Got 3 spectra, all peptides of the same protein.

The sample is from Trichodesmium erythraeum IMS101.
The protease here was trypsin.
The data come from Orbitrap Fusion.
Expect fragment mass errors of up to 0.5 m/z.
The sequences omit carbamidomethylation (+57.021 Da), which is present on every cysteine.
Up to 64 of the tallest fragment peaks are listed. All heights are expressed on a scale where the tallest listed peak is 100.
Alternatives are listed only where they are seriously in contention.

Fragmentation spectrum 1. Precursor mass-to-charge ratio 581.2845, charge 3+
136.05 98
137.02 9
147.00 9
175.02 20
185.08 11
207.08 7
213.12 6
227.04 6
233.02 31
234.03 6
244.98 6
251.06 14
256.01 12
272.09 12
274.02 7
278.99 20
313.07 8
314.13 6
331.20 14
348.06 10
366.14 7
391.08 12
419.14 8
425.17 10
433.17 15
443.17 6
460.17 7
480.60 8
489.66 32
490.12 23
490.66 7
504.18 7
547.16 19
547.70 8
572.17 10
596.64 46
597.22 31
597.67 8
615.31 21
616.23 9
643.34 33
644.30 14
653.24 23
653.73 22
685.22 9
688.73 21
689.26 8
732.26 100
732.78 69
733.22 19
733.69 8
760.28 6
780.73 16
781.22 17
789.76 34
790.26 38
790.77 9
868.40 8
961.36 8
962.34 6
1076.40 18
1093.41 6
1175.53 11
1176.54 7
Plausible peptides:
- YDSALVDEFLEERR: 99%
Marked peaks:
175.02 → y1
331.20 → y2
460.17 → y3
425.17 → y6^2+
489.66 → y7^2+
1093.41 → y8
547.16 → y8^2+
596.64 → y9^2+
653.24 → y10^2+
688.73 → y11^2+
732.26 → y12^2+
790.26 → y13^2+
278.99 → b2
366.14 → b3
443.17 → y3-NH3
1175.53 → y9-NH3
348.06 → b3-H2O
419.14 → b4-H2O
251.06 → a2
136.05 → imm. Y
1176.54 → y9-NH3 13C

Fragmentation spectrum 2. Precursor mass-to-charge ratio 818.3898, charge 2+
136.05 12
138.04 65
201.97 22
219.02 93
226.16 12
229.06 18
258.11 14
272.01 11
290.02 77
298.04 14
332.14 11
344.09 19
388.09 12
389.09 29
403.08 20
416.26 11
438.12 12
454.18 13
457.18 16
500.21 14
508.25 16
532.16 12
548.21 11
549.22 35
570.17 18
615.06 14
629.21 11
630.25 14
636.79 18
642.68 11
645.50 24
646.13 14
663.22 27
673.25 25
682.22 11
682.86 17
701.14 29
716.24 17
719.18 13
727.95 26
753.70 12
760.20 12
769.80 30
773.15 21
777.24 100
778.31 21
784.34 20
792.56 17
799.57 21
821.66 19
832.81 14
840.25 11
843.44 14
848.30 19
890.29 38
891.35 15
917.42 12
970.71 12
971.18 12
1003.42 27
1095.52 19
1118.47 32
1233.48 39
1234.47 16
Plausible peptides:
- AM[Oxidation]ALDDLINNCLEK: 99%
Marked peaks:
389.09 → y3
549.22 → y4
663.22 → y5
777.24 → y6
890.29 → y7
1003.42 → y8
1118.47 → y9
1233.48 → y10
219.02 → b2
290.02 → b3
403.08 → b4
532.16 → y4-NH3
760.20 → y6-NH3
272.01 → b3-H2O
500.21 → b5-H2O
615.06 → b6-H2O
778.31 → y6 13C
891.35 → y7 13C
1234.47 → y10 13C

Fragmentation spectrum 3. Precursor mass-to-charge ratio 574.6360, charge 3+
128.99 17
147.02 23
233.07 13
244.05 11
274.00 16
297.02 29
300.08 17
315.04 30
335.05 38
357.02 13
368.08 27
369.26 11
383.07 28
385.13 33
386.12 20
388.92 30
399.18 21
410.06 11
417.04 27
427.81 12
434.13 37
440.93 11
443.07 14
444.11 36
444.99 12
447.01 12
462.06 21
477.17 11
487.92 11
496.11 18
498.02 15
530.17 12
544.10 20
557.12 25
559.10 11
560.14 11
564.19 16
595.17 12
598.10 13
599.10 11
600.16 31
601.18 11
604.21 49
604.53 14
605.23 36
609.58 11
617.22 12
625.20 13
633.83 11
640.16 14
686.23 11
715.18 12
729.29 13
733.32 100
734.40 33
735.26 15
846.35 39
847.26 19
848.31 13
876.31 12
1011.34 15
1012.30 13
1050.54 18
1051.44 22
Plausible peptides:
- EGQFIPGFIEGIVGMK: 99%
Marked peaks:
147.02 → y1
335.05 → y3
434.13 → y4
604.21 → y6
733.32 → y7
846.35 → y8
1050.54 → y10
315.04 → b3
462.06 → b4
729.29 → b7
876.31 → b8
128.99 → y1-H2O
530.17 → y5-NH3
297.02 → b3-H2O
444.11 → b4-H2O
444.99 → b4-H2O 13C
734.40 → y7 13C
847.26 → y8 13C

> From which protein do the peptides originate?
Trigger factor (tig, Q118P4).

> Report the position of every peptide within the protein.
AMALDDLINNCLEK (65-78), YDSALVDEFLEERR (139-152), EGQFIPGFIEGIVGMK (206-221).

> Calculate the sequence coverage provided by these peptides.
They cover 44 of 485 residues (9%).